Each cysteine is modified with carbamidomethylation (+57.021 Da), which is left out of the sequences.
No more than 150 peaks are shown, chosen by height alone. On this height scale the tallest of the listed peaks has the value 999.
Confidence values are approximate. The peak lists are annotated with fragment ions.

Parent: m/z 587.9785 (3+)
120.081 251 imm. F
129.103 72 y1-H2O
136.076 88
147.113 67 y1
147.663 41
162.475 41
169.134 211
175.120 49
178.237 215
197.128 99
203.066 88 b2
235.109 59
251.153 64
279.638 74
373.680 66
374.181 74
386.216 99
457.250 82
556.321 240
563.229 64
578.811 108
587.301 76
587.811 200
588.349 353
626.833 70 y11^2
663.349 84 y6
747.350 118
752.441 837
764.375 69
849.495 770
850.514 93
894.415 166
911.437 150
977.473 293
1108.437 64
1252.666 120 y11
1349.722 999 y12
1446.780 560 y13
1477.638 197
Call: SDLPPPHELLASPNFK, 0.90
Elemental formula: C81H124N20O24 | Calculated mass: 1760.9097 Da | Matched intensity: 31% | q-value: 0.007 | Order not fixed by the main ion series: S1-D2, P6-L10, A11-F15

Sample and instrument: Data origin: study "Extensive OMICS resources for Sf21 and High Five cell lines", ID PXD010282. The study covers Spodoptera frugiperda and Trichoplusia ni. Recorded for this sample: strain: High Five; material: cells; extract: tryptic peptides, high pH reversed-phase prefractionated; method: MaxQuant Andromeda peak list, HCD FTMS. For digestion, trypsin was used. Fragments with a clear isotope pattern were recalculated as singly charged ions.